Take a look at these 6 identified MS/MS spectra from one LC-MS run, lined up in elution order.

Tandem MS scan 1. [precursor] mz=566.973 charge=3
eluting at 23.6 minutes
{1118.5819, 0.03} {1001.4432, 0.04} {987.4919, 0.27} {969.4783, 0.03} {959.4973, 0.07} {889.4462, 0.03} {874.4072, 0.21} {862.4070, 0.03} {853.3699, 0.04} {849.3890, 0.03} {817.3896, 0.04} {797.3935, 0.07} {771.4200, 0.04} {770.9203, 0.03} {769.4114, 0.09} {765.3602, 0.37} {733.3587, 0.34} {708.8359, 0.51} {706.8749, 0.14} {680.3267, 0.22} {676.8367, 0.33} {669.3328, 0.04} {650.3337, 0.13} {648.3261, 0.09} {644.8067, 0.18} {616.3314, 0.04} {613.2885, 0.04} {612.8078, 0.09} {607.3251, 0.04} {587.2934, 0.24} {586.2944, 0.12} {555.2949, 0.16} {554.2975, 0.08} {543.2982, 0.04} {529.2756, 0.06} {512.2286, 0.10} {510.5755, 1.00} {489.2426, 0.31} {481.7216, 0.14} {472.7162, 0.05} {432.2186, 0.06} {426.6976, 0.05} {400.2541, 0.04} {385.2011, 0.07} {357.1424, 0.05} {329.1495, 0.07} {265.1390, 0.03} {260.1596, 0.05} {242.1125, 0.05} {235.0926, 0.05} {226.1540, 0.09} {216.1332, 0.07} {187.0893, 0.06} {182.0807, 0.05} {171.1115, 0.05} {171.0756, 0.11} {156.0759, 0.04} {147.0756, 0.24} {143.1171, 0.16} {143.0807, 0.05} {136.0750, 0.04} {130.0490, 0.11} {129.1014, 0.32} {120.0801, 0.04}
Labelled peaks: 182.0807 = y1, 329.1495 = y2, 554.2975 = y4, 650.3337 = y11²⁺, 706.8749 = y12²⁺, 770.9203 = y13²⁺, 543.2982 = y14³⁺, 400.2541 = b4, 616.3314 = b6, 120.0801 = Imm-F, 136.0750 = Imm-Y, 771.4200 = y13²⁺ iso1
Suggested sequence: ASKISEADKSKPKFY
Confidence: probable
Could also be: nothing close
Calculated monoisotopic mass: 1697.8988 Da | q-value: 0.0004 | Protein match: Leucine--tRNA ligase, mitochondrial (LARS2, Q15031)

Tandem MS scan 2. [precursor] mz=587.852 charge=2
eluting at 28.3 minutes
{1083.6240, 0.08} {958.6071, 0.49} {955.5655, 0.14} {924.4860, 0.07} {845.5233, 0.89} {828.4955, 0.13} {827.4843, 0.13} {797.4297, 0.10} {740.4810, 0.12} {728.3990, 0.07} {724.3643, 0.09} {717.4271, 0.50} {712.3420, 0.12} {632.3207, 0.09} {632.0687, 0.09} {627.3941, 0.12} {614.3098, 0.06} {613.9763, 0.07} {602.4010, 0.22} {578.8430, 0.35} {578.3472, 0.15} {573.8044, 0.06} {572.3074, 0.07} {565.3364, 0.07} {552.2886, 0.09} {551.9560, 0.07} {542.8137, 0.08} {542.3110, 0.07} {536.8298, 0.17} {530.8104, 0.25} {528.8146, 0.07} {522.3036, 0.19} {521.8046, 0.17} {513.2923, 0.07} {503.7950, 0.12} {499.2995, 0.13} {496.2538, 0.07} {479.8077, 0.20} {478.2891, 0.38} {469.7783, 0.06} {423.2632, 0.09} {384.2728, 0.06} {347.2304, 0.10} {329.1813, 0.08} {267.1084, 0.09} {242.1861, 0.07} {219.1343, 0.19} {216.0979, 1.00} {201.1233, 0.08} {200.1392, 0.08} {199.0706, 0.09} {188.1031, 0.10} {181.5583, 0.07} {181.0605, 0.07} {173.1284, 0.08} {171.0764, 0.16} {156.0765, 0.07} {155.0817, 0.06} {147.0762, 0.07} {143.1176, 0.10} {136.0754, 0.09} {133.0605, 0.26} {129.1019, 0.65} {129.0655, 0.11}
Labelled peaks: 219.1343 = y2, 347.2304 = y3, 602.4010 = y5, 717.4271 = y6, 845.5233 = y7, 423.2632 = y7²⁺, 958.6071 = y8, 479.8077 = y8²⁺, 536.8298 = y9²⁺, 216.0979 = b2, 329.1813 = b3, 572.3074 = b5, 728.3990 = b6, 827.4843 = b7, 955.5655 = b8, 478.2891 = b8²⁺, 521.8046 = b9²⁺, 201.1233 = y2-H2O, 828.4955 = y7-NH3, 199.0706 = b2-NH3, 469.7783 = b8-NH3²⁺, 513.2923 = b9-NH3²⁺, 188.1031 = a2, 578.3472 = p-H2O²⁺, 578.8430 = p-NH3²⁺, 242.1861 = int(LK), 384.2728 = int(RVK), 499.2995 = int(KDRV), 522.3036 = b9²⁺ iso1
Suggested sequence: TNLKDRVKSL picked at isotope +1
Confidence: confident
Could also be: nothing close
Calculated monoisotopic mass: 1172.6877 Da | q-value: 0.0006 | Protein match: ERC protein 2 (ERC2, O15083)

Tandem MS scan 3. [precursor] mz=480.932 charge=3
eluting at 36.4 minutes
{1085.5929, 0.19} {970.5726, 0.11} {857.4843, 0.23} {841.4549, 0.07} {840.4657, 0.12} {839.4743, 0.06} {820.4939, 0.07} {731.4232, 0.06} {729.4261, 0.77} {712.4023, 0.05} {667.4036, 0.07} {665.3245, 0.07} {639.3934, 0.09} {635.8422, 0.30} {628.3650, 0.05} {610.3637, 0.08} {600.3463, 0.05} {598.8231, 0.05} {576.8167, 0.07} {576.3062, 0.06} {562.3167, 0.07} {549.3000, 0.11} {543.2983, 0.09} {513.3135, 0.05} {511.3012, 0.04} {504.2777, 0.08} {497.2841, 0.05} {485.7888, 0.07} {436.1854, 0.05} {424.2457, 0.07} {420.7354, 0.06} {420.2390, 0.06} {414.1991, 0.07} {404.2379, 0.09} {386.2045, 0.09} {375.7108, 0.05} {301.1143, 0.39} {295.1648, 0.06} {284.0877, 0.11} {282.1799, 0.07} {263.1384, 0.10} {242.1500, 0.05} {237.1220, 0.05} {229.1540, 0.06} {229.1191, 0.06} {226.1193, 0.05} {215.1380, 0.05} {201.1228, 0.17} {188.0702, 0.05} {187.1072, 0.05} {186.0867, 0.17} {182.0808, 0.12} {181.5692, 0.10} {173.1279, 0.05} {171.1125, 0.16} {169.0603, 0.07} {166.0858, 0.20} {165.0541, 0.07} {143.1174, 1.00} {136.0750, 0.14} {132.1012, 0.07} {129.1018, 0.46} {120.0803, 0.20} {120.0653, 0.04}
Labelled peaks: 120.0653 = y1, 504.2777 = y4, 729.4261 = y6, 857.4843 = y7, 970.5726 = y8, 485.7888 = y8²⁺, 1085.5929 = y9, 543.2983 = y9²⁺, 635.8422 = y11²⁺, 171.1125 = b2, 215.1380 = y2-H2O, 712.4023 = y6-NH3, 839.4743 = y7-H2O, 840.4657 = y7-NH3, 420.2390 = y7-H2O²⁺, 420.7354 = y7-NH3²⁺, 598.8231 = y10-NH3²⁺, 143.1174 = a2, 186.0867 = int(GQ), 201.1228 = int(DI-CO), 226.1193 = int(QP), 229.1191 = int(DI), 242.1500 = int(IQ), 301.1143 = int(GQD), 414.1991 = int(IGQD), 497.2841 = int(PKRD), 513.3135 = int(KRDL), 610.3637 = int(PKRDL)
Suggested sequence: GIGQDIQPKRDLT
Confidence: confident
Could also be: nothing close
Calculated monoisotopic mass: 1439.7732 Da | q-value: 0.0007 | Protein match: Large ribosomal subunit protein eL8 (RPL7A, P62424)

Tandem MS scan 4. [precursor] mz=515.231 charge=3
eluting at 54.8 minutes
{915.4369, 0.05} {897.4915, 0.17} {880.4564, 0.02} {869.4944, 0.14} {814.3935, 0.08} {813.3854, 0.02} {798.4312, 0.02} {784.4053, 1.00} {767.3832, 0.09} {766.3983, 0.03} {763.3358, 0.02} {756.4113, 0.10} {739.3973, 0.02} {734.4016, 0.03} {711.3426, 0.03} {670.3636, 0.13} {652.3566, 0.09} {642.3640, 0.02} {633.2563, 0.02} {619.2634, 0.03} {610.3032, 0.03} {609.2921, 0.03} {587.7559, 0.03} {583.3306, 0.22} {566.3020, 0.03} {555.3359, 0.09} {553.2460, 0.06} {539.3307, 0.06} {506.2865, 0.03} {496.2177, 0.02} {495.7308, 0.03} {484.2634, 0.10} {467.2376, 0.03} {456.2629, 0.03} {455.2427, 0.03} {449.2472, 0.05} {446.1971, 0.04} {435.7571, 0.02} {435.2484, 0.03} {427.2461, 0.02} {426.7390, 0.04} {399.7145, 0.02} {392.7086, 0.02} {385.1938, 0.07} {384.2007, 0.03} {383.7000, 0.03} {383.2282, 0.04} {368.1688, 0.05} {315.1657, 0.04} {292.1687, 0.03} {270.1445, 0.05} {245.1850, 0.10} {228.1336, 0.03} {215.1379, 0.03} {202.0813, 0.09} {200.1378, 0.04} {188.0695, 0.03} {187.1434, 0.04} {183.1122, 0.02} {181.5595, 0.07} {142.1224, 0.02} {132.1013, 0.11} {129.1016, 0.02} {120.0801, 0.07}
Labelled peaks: 132.1013 = y1, 763.3358 = b6, 446.1971 = b7²⁺, 495.7308 = b8²⁺, 553.2460 = b9²⁺, 633.2563 = b10²⁺, 120.0801 = Imm-F
Suggested sequence: RDPC(+57.02)PHQVDC(+57.02)FL
Confidence: probable
Could also be: nothing close
Calculated monoisotopic mass: 1542.6708 Da | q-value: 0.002 | Protein match: Gap junction alpha-1 protein (GJA1, P17302)

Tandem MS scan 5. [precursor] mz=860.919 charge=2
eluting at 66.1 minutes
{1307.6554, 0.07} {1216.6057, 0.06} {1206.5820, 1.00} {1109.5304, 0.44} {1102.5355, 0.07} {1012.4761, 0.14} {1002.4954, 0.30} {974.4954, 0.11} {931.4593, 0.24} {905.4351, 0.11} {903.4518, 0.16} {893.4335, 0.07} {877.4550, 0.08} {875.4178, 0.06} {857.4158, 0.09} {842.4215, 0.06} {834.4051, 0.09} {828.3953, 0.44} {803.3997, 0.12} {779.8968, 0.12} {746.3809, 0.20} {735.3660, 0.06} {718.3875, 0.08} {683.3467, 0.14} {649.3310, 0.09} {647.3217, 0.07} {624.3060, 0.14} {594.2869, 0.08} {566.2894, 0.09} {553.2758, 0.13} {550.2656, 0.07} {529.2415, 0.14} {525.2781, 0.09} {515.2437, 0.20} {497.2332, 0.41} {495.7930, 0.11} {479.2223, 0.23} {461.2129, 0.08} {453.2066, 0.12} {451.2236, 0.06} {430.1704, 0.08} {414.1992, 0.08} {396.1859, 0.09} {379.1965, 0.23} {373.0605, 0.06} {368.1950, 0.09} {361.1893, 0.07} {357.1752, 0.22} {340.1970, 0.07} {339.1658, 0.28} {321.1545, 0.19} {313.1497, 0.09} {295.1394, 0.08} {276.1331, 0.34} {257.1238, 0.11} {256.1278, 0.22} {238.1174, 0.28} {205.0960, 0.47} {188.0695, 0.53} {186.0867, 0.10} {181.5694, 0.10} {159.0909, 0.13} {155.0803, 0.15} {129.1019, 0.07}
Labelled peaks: 205.0960 = y1, 276.1331 = y2, 461.2129 = y5, 828.3953 = y10, 1012.4761 = y12, 1109.5304 = y13, 1206.5820 = y14, 256.1278 = b3, 313.1497 = b4, 414.1992 = b5, 515.2437 = b6, 893.4335 = b10, 238.1174 = b3-H2O, 295.1394 = b4-H2O, 396.1859 = b5-H2O, 497.2332 = b6-H2O, 594.2869 = b7-H2O, 875.4178 = b10-H2O, 155.0803 = int(PG), 186.0867 = int(GGA), 257.1238 = int(GGAA), 339.1658 = int(PSPG), 357.1752 = int(TPGT), 379.1965 = int(PPPS), 453.2066 = int(PSPGGG), 159.0909 = Imm-W
Suggested sequence: GTPGTTPPPSPGGGVGGAAW
Confidence: confident
Could also be: nothing close
Calculated monoisotopic mass: 1719.8216 Da | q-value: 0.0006 | Protein match: Serine/threonine-protein kinase BRSK1 (BRSK1, Q8TDC3)

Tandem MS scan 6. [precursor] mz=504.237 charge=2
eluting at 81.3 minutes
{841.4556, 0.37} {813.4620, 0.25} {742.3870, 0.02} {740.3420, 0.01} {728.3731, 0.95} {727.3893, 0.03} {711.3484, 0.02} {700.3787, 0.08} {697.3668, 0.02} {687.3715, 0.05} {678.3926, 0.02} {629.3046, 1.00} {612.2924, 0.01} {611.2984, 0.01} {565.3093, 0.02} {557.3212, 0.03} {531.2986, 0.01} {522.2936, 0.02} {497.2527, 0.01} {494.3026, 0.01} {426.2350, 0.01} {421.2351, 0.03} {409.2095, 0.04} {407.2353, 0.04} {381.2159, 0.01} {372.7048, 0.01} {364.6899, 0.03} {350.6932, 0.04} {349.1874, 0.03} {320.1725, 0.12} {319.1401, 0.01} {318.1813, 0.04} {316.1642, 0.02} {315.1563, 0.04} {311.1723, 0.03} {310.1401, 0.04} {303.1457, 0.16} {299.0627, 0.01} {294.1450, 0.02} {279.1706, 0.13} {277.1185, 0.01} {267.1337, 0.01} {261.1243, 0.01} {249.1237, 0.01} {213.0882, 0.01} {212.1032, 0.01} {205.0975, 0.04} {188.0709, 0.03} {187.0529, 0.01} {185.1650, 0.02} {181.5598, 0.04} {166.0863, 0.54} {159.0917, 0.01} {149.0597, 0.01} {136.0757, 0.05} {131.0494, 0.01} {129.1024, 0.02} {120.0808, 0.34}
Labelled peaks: 166.0863 = y1, 267.1337 = y2, 212.1032 = b2, 311.1723 = b3, 497.2527 = b4, 611.2984 = b5, 740.3420 = b6, 249.1237 = y2-H2O, 294.1450 = b3-NH3, 120.0808 = Imm-F, 159.0917 = Imm-W
Suggested sequence: NPVWNETF picked at isotope +1
Confidence: confident
Could also be: nothing close
Calculated monoisotopic mass: 1005.4556 Da | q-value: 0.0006

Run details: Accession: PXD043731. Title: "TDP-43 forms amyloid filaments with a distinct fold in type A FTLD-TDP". Source species: Homo sapiens. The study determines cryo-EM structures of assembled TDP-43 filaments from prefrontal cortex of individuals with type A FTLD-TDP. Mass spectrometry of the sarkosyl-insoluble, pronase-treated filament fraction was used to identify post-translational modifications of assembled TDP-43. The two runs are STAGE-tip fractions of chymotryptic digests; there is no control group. Sarkosyl-insoluble, pronase-treated TDP-43 filaments dissolved in HFIP, reduced, alkylated, chymotrypsin-digested, STAGE-tip fractionated; nanoLC C18 (HSS T3) on Orbitrap Eclipse, DDA HCD MS2. The peptides result from digestion with chymotrypsin. The fragmentation method was HCD, and the measurements were made on Orbitrap Eclipse.